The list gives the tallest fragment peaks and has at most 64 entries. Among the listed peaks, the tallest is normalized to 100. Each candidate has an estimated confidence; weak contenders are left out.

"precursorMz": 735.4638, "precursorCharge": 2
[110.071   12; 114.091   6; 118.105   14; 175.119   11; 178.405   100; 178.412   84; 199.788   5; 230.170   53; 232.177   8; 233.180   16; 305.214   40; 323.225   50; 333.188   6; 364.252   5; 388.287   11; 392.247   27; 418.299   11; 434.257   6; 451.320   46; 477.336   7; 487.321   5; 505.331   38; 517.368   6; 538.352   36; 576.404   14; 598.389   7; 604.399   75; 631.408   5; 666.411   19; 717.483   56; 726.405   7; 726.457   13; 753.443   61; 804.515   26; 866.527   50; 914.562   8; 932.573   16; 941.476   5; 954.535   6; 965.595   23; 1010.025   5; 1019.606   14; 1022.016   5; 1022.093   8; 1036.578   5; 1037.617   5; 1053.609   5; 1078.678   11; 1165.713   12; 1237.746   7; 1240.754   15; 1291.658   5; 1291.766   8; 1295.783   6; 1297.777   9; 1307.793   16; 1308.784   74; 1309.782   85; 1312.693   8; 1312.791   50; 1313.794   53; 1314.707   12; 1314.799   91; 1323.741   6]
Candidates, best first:
* (+304.21)-SLVLSQSK(+304.21) | secure, 99%
Precursor mass error: +1.4 ppm
Share of listed intensity explained: 39%
Backbone bonds with an ion: 7 of 7
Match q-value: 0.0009
Protein match: Semaphorin-4C (SEMA4C, Q9C0C4)
Species: Homo sapiens
Precursor neutral mass: 1468.913 Da
What each peak is:
451.32: y1
538.35: y2
666.41: y3
753.44: y4
866.53: y5
965.60: y6
1078.68: y7
392.25: b1
505.33: b2
604.40: b3
717.48: b4
804.52: b5
932.57: b6
1019.61: b7
487.32: b2-H2O
914.56: b6-H2O
364.25: a1
477.34: a2
576.40: a3
726.46: parent-H2O++
305.21: whole tag

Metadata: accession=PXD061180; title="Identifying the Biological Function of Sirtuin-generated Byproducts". The sample derives from Homo sapiens. Digest: trypsin. Which instrument and fragmentation? Orbitrap Fusion Lumos and HCD.